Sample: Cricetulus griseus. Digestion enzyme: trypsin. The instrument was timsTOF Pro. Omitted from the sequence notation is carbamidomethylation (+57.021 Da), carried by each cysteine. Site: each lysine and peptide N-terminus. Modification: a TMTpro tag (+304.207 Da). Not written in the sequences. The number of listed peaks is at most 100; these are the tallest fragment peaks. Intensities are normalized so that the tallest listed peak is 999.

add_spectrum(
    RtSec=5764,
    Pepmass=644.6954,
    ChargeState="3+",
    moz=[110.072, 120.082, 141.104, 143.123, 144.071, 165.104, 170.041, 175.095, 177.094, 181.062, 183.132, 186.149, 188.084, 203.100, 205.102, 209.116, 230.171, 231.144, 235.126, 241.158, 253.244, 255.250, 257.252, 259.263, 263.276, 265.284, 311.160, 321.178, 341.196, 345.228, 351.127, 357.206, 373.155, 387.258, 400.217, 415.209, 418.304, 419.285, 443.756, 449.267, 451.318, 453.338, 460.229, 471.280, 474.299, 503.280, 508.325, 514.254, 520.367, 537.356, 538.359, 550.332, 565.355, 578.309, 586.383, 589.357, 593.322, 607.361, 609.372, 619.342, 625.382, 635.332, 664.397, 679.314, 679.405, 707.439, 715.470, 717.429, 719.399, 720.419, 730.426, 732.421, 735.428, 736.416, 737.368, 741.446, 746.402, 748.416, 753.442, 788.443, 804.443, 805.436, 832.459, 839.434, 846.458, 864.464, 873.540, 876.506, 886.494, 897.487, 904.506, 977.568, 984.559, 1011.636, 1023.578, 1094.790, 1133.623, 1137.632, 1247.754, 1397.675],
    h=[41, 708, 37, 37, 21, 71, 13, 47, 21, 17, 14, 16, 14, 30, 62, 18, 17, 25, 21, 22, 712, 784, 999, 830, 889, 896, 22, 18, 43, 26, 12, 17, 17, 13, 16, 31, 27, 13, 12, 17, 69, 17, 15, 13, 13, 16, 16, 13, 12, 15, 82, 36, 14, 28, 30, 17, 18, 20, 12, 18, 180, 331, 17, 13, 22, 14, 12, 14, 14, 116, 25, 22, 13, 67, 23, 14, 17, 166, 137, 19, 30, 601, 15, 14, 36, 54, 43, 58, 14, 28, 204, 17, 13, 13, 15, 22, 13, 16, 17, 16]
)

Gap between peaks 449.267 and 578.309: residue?
The interval measures 129.042 and matches glutamate (E), residue mass 129.043.

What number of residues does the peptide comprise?
Length: 13 residues.

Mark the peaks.
120.082,immonium F
449.267,b2
451.318,y1
578.309,b3
625.382,y3
635.332,b4
720.419,a5
735.428,y4-H2O
736.416,y4-NH3
748.416,b5
753.442,y4
805.436,b6
876.506,a7
886.494,b7-H2O
904.506,b7

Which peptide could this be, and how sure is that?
{"SGEGLGVFQQSSK": 0.99}

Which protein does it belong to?
Solute carrier family 15 member 4 (Slc15a4, A0A8C2QG53), residues 285 to 297; the same sequence is also encoded elsewhere (other genes: 1).

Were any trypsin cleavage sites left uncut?
None present.

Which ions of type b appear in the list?
b2, b3, b4, b5, b6 and b7.